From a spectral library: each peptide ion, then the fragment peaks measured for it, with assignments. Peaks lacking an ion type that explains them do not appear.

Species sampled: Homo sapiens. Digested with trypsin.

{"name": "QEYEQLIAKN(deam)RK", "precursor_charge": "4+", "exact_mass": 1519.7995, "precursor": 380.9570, "moz": [954.57,843.54,730.46,617.37,546.34,421.18,418.24,403.16,371.19,303.21,273.67,258.11,240.10,147.11], "rel": [0.26,0.29,0.47,1.00,0.40,0.27,0.81,0.16,0.12,0.16,0.16,0.27,0.25,0.71], "ion": ["y8-NH3","y7","y6","y5","y4","b3","y3","b3-H2O","int. EQL","y2","y4^2","b2","b2-H2O","y1"]}
Reliability: 0.98